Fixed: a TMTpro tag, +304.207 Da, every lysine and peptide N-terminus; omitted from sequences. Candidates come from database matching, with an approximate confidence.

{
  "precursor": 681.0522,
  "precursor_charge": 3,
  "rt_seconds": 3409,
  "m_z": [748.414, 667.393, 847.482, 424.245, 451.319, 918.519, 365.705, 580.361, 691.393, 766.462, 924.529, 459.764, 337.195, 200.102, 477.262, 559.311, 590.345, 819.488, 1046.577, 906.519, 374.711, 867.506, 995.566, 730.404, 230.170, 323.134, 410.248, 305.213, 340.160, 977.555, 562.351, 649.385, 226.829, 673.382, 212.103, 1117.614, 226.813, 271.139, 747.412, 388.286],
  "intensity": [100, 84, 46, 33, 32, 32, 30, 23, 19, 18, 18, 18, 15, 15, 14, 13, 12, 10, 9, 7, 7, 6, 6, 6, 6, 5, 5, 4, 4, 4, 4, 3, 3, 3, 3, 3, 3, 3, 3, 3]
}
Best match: GDLTGVAQAGTVSEK
Reliability: 0.99
Not ruled out: none
PTMs: only the fixed ones
Formula: C75[13C]14H151N19[15N]4O30
Mass error: -0.0 ppm
Matched intensity: 76%
Bonds covered: 13 of 14
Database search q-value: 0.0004
Order taken from the database: G1-D2
Assignments: {"200.102": "int. AQ", "271.139": "int. AQA", "305.213": "cleaved tag", "451.319": "y1", "477.262": "b2", "562.351": "a3", "580.361": "y2", "590.345": "b3", "649.385": "y3-H2O", "667.393": "y3", "673.382": "b4-H2O", "691.393": "b4", "730.404": "b5-H2O", "748.414": "b5", "766.462": "y4", "819.488": "a6", "847.482": "b6", "867.506": "y5", "906.519": "y6-H2O", "918.519": "b7", "924.529": "y6", "977.555": "y7-H2O", "995.566": "y7", "1046.577": "b8", "1117.614": "b9"}

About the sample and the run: Proteins were proteolysed with trypsin. What were the spectra measured on? Orbitrap Fusion Lumos.